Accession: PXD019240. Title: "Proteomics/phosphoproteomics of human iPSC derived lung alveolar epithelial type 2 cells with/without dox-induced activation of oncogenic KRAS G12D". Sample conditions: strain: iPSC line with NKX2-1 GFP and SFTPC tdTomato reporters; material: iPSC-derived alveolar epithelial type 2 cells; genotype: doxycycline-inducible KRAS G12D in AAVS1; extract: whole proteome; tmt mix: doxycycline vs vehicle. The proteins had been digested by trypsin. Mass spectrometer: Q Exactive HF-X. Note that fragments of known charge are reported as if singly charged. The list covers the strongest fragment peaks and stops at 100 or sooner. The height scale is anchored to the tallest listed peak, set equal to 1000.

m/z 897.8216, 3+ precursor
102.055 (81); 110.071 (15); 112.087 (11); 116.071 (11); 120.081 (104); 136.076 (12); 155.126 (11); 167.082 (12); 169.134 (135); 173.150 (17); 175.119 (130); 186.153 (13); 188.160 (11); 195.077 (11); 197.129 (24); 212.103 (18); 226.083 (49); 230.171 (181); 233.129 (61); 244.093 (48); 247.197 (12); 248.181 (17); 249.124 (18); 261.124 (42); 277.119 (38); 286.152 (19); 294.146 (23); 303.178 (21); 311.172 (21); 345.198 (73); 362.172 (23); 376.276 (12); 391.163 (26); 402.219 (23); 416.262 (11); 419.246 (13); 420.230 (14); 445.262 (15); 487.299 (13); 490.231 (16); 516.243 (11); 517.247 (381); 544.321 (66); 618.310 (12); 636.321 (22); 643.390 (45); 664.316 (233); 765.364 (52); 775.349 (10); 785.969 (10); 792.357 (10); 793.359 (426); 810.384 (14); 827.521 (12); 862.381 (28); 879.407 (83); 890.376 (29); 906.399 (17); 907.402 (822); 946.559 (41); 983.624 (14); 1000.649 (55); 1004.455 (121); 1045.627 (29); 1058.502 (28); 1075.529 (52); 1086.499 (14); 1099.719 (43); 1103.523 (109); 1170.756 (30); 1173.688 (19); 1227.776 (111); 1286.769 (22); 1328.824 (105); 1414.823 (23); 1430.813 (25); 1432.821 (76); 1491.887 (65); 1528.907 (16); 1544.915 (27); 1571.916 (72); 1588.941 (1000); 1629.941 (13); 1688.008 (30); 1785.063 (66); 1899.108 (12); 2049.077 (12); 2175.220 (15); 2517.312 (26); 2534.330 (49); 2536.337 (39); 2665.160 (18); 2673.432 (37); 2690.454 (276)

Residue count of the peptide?
Residue count: 21.

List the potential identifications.
(+229.16)-DGDFENPVPYTGAVK(+229.16)VGAIQR
Chance of being right: 0.99
Next best: n/a

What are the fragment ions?
102.055 imm. E | 112.087 imm. R-NH3 | 120.081 imm. F | 136.076 imm. Y | 169.134 int(PV-CO) | 175.119 y1 | 197.129 int(PV) | 212.103 int(NP) | 226.083 int(EN-H2O) | 230.171 cleaved tag | 233.129 int(PY-CO) | 244.093 int(EN) | 249.124 int(FE-CO) | 261.124 int(PY) | 277.119 int(FE) | 286.152 y2-NH3 | 303.178 y2 | 311.172 int(NPV) | 345.198 b1 | 362.172 int(PYT) | 391.163 int(FEN) | 402.219 b2 | 416.262 y3 | 487.299 y4 | 490.231 int(PYTGA) | 517.247 b3 | 544.321 y5 | 636.321 a4 | 643.390 y6 | 664.316 b4 | 765.364 a5 | 775.349 b5-H2O | 785.969 y13-H2O^2 | 793.359 b5 | 879.407 a6 | 890.376 b6-NH3 | 907.402 b6 | 983.624 y7-NH3 | 1000.649 y7 | 1004.455 b7 | 1075.529 a8 | 1086.499 b8-NH3 | 1099.719 y8 | 1103.523 b8 | 1170.756 y9 | 1227.776 y10 | 1328.824 y11 | 1491.887 y12 | 1571.916 y13-NH3 | 1588.941 y13 | 1688.008 y14 | 1785.063 y15 | 1899.108 y16 | 2049.077 b15 | 2175.220 y18